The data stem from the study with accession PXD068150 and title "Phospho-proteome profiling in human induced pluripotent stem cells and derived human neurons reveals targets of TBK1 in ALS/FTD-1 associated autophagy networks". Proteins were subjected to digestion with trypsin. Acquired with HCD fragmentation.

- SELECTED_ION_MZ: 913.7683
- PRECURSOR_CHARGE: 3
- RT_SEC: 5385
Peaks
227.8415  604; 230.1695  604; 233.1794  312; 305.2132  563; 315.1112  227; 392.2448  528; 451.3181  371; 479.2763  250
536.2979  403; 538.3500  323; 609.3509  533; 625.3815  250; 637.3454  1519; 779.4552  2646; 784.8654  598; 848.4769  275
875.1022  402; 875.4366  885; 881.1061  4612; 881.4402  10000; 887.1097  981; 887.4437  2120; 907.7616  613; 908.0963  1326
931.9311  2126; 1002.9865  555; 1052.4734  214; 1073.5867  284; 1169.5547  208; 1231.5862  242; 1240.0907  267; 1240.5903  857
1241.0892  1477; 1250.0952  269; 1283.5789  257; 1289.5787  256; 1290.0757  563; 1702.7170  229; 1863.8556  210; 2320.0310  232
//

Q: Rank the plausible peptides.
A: [+304.2071]-SSGTPGC[+57.0215]SSGTERPQS[+79.9663]PGSSK[+304.2071]
Est. probability: 0.99

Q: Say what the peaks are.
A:
305.2132  intact tag
315.1112  int. PGC[+57.0215]
392.2448  b(1)+
451.3181  y(1)+
479.2763  b(2)+
536.2979  b(3)+
538.3500  y(2)+
609.3509  a(4)+
625.3815  y(3)+
637.3454  b(4)+
779.4552  y(5)+
784.8654  b(13)++
848.4769  y(6)-H3PO4+
881.1061  p-H3PO4+++
881.4402  p-H3PO4+++ 13C
907.7616  p-H2O+++
908.0963  p-NH3+++
931.9311  b(16)-H3PO4++
1002.9865  y(17)-H3PO4++
1073.5867  y(8)-H3PO4+
1283.5789  b(11)+